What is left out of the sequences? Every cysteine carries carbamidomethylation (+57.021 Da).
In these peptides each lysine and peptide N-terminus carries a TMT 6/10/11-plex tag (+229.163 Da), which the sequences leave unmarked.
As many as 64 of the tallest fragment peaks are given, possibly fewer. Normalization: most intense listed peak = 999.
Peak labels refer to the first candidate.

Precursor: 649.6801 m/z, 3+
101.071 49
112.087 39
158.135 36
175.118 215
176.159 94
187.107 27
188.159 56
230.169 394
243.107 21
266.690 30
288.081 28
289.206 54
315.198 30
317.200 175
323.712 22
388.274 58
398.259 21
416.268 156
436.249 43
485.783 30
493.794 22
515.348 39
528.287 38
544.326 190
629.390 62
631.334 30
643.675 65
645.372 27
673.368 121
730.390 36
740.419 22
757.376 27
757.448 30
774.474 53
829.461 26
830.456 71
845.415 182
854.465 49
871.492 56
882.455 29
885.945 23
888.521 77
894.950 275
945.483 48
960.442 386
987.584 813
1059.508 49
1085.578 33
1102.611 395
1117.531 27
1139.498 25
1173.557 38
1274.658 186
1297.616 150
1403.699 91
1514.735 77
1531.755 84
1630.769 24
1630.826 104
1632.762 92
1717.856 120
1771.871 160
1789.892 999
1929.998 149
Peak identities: 175.118: y1+ +R, 266.690: y2++ +K, 323.712: y3++ +N, 774.474: y4+ +Q, 888.521: y5+ +N, 987.584: y6+ +V, 1102.611: y7+ +D, 1274.658: y9+ +GD, 1403.699: y10+ +E, 1531.755: y11+ +Q, 1630.826: y12+ +V, 317.200: b1+ +S, 416.268: b2+ +V, 544.326: b3+ +Q, 673.368: b4+ +E, 730.390: b5+ +G, 845.415: b6+ +D, 960.442: b7+ +D, 1059.508: b8+ +V, 1173.557: b9+ +N, 515.348: y2-NH3+, 629.390: y3-NH3+, 315.198: y3-NH3++, 757.448: y4-NH3+, 871.492: y5-NH3+, 436.249: y5-NH3++, 485.783: y6-NH3++, 1085.578: y7-NH3+, 1514.735: y11-NH3+, 757.376: y11-H2O++, 398.259: b2-H2O+, 289.206: a1+, 388.274: a2+, 645.372: a4+, 643.675: p-H2O+++, 243.107: internal-NQ, 288.081: internal-GDD, 101.071: imm. Q, 112.087: imm. R-NH3, 230.169: whole tag
Putative IDs:
- SVQEGDDVNQNKR	99%
Modifications: only the fixed ones
Formula: C74[13C]8H137N23[15N]2O29
Share of listed intensity explained: 64%
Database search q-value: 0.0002
Source protein: Class II aldolase/adducin N-terminal domain-containing protein (NEMVEDRAFT_v1g204900, A7S0I0)
Position in protein: 439-451
Species: Nematostella vectensis
Neutral mass: 1946.018 Da

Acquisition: The biological material was derived from Nematostella vectensis. Conditions of this sample: material: decellularized mesoglea (extracellular matrix). Digestion was done with trypsin. Mass spectrometer used: Q Exactive.